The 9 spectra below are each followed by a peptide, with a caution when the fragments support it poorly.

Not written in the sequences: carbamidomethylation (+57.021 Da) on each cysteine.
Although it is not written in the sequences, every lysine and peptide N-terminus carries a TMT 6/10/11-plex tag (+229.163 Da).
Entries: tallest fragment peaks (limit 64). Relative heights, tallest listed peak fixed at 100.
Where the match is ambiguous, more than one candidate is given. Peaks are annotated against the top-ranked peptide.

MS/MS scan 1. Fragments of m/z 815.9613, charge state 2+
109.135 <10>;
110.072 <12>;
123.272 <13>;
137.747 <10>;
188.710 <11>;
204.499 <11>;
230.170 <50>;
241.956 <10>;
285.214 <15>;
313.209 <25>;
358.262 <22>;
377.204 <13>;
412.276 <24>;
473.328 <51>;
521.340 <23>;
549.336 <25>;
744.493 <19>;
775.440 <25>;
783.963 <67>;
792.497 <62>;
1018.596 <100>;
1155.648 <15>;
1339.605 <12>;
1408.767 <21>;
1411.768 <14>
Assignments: 1018.60 [y6] | 783.96 [p-CH4SO^2] | 792.50 [y4] | 473.33 [y2] | 230.17 [intact tag] | 549.34 [b3-CH4SO] | 412.28 [b2-CH4SO] | 1155.65 [y7] | 377.20 [b1] | 110.07 [Imm-H]
First choice: M[+15.9949]VHPEYRPK
Probability correct: 99%

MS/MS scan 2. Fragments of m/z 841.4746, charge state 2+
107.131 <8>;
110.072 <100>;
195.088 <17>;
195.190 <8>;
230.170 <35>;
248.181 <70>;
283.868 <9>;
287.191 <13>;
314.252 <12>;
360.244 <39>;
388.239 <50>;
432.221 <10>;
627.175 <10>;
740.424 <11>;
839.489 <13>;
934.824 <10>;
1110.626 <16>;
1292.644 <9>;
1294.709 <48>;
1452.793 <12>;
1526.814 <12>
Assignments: 388.24 [b2] | 1294.71 [y13] | 360.24 [a2] | 230.17 [intact tag] | 1110.63 [y11] | 287.19 [b1] | 839.49 [b7] | 432.22 [y4]
First choice: GTPSPAVIQAVGAER
Probability correct: 90%

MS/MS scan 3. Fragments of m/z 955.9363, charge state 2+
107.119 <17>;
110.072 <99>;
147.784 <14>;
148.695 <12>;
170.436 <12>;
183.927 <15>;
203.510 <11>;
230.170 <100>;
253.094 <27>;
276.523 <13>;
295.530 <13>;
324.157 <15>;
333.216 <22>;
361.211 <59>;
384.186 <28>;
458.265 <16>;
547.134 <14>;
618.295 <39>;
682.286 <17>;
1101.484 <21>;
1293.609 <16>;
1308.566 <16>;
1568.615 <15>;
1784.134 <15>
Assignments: 230.17 [intact tag] | 110.07 [Imm-H] | 361.21 [b1] | 618.30 [b3] | 384.19 [y3] | 253.09 [HD internal] | 333.22 [a1] | 1101.48 [b7] | 458.27 [b2] | 324.16 [PPE internal]
First choice: MPCPPECPESLHDL
Probability correct: 85%

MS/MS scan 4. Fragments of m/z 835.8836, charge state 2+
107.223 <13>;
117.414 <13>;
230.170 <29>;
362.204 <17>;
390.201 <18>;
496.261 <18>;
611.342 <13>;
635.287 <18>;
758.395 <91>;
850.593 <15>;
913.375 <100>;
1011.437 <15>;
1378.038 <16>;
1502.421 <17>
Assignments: 913.38 [b5] | 758.40 [y6] | 230.17 [intact tag] | 496.26 [PNQR internal] | 390.20 [b1] | 635.29 [b3] | 362.20 [a1]
First choice: CMNYDPNQRPF
Probability correct: 80%

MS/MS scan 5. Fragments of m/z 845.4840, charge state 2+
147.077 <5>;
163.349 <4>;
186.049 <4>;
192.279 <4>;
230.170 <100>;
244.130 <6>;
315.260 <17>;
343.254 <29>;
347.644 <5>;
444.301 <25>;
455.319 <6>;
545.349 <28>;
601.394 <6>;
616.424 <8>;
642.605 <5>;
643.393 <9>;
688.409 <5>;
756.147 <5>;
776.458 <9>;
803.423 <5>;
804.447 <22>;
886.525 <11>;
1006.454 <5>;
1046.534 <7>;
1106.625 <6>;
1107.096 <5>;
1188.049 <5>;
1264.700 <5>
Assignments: 230.17 [intact tag] | 343.25 [b1] | 545.35 [b3] | 444.30 [b2] | 804.45 [b5] | 315.26 [a1] | 886.53 [y6] | 643.39 [PTSK internal] | 1046.53 [y7] | 455.32 [KP internal] | 601.39 [y3] | 244.13 [y2] | 688.41 [y4] | 147.08 [y1]
First choice: LTTVCPTSKPQ
Probability correct: 99%

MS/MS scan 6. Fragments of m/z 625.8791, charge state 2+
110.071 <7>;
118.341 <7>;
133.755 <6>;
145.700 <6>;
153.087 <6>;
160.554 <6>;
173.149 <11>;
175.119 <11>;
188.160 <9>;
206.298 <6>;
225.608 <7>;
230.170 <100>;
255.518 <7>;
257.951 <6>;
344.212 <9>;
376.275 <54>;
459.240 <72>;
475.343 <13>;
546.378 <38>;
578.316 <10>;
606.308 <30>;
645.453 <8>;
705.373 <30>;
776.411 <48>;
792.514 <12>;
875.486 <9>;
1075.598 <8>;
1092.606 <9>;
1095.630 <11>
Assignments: 230.17 [intact tag] | 459.24 [b2] | 376.28 [y1] | 776.41 [b5] | 546.38 [y3] | 606.31 [b3] | 705.37 [b4] | 475.34 [y2] | 792.51 [y5] | 578.32 [a3] | 875.49 [b6] | 344.21 [b1] | 645.45 [y4]
First choice: NDFVAVK
Probability correct: 99%

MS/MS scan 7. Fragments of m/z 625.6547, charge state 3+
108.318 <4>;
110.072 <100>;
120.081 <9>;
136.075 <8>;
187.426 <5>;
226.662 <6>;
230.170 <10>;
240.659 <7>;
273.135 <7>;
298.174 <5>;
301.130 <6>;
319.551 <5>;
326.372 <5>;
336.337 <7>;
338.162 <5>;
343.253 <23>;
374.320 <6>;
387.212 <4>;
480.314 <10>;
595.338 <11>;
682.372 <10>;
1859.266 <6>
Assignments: 110.07 [Imm-H] | 343.25 [b1] | 595.34 [b3] | 682.37 [b4] | 230.17 [intact tag] | 480.31 [b2] | 120.08 [Imm-F] | 136.08 [Imm-Y] | 273.14 [HY-CO internal] | 240.66 [b2^2] | 301.13 [HY internal] | 298.17 [b3^2]
First choice: LHDSISEEGFHYLV
Probability correct: 50%

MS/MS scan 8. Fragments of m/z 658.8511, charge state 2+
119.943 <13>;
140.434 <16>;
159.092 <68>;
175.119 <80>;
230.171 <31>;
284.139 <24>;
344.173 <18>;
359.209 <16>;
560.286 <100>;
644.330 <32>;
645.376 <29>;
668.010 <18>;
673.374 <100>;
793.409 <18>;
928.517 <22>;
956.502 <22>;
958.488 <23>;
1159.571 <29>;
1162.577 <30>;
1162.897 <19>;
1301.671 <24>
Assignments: 560.29 [b3] | 673.37 [b4] | 175.12 [y1] | 159.09 [Imm-W] | 644.33 [y4] | 230.17 [intact tag] | 645.38 [a4] | 284.14 [PW internal] | 958.49 [y7] | 956.50 [b6] | 344.17 [y2-NH3] | 359.21 [b1]
First choice: ESNLPWWR
Probability correct: 98%

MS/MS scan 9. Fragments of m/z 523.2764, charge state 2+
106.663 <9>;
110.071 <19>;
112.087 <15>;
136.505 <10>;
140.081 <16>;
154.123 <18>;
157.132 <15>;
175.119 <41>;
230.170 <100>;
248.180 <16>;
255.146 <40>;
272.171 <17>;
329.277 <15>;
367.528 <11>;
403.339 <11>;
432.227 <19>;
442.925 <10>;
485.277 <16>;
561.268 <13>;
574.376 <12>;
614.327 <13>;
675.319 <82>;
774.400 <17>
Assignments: 230.17 [intact tag] | 675.32 [b4] | 175.12 [y1] | 255.15 [y2-NH3] | 432.23 [b2] | 272.17 [y2] | 485.28 [y4] | 112.09 [Imm-R-NH3] | 561.27 [b3] | 614.33 [y5]
First choice: SDENVPR
Probability correct: 98%

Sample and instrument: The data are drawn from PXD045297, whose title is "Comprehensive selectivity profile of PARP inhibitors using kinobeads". Sample species: Homo sapiens. Peptides were produced with trypsin as the protease.